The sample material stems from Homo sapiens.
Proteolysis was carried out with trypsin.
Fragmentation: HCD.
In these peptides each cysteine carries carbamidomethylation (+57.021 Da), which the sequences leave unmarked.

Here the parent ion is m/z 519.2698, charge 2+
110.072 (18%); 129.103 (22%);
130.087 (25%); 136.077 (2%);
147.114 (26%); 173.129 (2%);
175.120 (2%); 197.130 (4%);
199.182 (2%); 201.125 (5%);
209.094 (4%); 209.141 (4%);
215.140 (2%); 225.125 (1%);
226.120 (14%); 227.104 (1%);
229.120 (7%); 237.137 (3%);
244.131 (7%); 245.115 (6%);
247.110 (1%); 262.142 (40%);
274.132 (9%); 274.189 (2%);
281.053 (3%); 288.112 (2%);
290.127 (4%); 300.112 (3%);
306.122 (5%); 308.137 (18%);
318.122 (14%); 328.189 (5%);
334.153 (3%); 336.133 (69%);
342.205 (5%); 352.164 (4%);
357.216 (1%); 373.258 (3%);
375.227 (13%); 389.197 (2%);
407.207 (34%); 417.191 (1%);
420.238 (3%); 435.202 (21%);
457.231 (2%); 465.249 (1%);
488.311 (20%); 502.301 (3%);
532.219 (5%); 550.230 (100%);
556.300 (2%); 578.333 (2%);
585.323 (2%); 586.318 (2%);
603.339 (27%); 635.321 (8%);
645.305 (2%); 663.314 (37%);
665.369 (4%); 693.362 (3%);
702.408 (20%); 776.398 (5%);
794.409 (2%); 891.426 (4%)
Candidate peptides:
#1 [Gln->pyro-Glu]-QSHVDLLDK | 99%
Formula: C45H72N12O16 | Monoisotopic mass: 1036.5189 Da | Backbone bonds with an ion: 7 of 8 | Source protein: Neuronal PAS domain-containing protein 1 (NPAS1, Q99742) | Protein positions: 352-360 | Measured neutral mass: 1036.525 Da | Stretches of unproven order: Q1-S2
Matched peaks: 110.072 immonium H; 129.103 y1-H2O; 130.087 y1-NH3; 147.114 y1; 201.125 int DL-CO; 209.141 int HV-CO; 229.120 int DL; 237.137 int HV; 244.131 y2-H2O; 245.115 y2-NH3; 262.142 y2; 308.137 a3; 318.122 b3-H2O; 328.189 int VDL; 336.133 b3; 342.205 int DLL; 352.164 int HVD; 357.216 y3-H2O; 375.227 y3; 407.207 a4; 417.191 b4-H2O; 420.238 y7++; 435.202 b4; 457.231 int DLLD; 465.249 int HVDL; 488.311 y4; 532.219 b5-H2O; 550.230 b5; 585.323 y5-H2O; 586.318 y5-NH3; 603.339 y5; 635.321 a6; 645.305 b6-H2O; 663.314 b6; 702.408 y6; 776.398 b7; 891.426 b8